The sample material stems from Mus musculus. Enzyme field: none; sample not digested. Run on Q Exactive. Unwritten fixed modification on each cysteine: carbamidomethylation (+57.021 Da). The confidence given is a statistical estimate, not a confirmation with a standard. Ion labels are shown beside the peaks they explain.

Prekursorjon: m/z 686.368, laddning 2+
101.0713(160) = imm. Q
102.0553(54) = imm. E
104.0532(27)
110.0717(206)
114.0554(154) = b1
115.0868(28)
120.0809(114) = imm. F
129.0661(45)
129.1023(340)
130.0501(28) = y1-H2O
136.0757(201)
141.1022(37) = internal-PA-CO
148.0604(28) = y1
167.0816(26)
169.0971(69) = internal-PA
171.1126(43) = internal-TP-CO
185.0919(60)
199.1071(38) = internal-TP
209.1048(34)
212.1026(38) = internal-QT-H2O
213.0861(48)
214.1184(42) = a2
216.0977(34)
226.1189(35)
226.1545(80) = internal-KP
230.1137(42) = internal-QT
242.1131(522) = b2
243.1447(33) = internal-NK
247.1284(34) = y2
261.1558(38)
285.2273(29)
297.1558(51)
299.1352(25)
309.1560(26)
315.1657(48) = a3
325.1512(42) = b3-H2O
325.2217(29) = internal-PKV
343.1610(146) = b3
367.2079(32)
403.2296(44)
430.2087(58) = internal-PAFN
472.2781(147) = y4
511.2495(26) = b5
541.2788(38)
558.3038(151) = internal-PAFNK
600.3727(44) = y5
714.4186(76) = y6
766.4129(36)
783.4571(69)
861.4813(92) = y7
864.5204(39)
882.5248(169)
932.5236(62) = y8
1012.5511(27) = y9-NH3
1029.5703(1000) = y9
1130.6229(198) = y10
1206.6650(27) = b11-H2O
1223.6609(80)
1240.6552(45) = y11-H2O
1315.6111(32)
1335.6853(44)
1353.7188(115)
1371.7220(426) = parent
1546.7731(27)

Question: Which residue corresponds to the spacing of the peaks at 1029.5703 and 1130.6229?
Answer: The residue matching the gap of 101.0526 is threonine (T), residue mass 101.0477.

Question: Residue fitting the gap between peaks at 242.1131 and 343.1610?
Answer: Here the gap is 101.0479, a match for threonine (T) with its residue mass of 101.0477.

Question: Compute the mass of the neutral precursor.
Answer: 1370.721 Da. Working: subtract the proton mass 1.00728 from the m/z, then multiply by 2.

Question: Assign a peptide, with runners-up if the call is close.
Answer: (ac)-AQTPAFNKPKVE
Estimated probability: 0.99
Other contenders: none close

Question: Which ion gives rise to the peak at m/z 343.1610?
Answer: The peak at m/z 343.1610 is the ion b3, which here means the first 3 residues (AQT), charge 1+.

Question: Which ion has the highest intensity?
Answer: m/z 1029.5703 is y9: the last 9 residues (PAFNKPKVE), charge 1+.